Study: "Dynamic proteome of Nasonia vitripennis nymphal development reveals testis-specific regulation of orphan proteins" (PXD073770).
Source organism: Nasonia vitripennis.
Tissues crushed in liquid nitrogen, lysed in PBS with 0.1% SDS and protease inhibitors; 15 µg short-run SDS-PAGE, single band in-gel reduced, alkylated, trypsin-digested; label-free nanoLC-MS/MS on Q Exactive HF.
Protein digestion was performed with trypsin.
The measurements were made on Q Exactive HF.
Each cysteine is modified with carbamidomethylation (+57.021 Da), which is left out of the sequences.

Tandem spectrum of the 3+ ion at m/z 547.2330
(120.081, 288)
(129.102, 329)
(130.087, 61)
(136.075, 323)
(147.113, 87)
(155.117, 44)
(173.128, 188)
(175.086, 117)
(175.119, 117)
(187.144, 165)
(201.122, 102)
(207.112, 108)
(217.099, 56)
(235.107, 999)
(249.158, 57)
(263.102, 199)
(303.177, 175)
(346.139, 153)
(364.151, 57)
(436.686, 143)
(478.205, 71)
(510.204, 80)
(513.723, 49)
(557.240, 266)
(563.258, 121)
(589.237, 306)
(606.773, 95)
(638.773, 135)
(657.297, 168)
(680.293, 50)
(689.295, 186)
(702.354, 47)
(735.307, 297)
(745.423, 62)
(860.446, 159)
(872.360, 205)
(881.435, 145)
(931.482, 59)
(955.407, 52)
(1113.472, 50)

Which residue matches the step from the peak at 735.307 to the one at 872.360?
Taking the difference yields 137.053, in agreement with histidine (H), residue mass 137.059.

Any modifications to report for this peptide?
Yes. Modification list: oxidation on M7.

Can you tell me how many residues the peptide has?
Number of residues: 14.

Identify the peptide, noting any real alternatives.
1. DFTVSAM[+15.9949]HGDMEQR (confidence 0.99)

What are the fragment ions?
a2 235.107, y10 2+ 589.237, y6 735.307, immonium F 120.081, y10-CH4SO 2+ 557.240, y7 872.360, b2 263.102, int(TV-CO) 173.128, y12 2+ 689.295, y2 303.177, y12-CH4SO 2+ 657.297, b3-H2O 346.139, y7 2+ 436.686, y11 2+ 638.773, y4 563.258, y1 175.119, int(TV) 201.122, y11-CH4SO 2+ 606.773, y8 2+ 510.204, y8-CH4SO 2+ 478.205, b3 364.151, y8-CH4SO 955.407, y12-H2O 2+ 680.293, y10-CH4SO 1113.472

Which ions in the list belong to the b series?
b2 and b3.

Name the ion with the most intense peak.
The ion a2 accounts for m/z 235.107: the first 2 residues (DF), charge 1+, minus CO.